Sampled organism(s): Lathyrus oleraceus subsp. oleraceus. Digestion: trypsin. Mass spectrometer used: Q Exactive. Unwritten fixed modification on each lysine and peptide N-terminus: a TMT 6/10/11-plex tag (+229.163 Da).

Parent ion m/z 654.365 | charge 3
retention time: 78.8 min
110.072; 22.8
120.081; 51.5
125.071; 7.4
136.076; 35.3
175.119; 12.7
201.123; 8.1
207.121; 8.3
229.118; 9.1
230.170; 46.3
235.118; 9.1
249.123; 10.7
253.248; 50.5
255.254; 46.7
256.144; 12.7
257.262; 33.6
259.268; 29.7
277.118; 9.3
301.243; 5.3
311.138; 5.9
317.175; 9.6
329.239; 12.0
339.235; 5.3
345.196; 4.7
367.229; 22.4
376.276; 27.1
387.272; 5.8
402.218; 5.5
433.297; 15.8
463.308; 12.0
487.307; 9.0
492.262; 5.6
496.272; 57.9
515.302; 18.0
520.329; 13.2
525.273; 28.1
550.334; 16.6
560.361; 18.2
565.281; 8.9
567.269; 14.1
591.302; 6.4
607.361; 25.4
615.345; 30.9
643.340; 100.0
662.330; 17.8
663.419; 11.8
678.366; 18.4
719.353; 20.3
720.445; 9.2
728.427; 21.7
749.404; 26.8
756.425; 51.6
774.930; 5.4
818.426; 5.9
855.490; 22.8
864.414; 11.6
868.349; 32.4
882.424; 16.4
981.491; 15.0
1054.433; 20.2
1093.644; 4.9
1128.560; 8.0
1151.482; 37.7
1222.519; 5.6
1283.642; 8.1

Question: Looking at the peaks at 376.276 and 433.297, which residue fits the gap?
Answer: Measured gap 57.021 versus residue mass 57.021: a match to glycine (G).

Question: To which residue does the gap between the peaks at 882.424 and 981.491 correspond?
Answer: Gap of 99.067 observed, consistent with residue mass 99.068 for valine (V).

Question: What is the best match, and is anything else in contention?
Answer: VM(+15.99)DFGSVFLLSSGK (almost certain)

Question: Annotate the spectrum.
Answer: y1 376.276, y2 433.297, y3 520.329, y4 607.361, y5 720.445, b1 329.239, b3 591.302, b6 882.424, b7 981.491, b8 1128.560, b6-CH4SO 818.426, b6-H2O 864.414, a1 301.243, F immonium 120.081, intact tag 230.170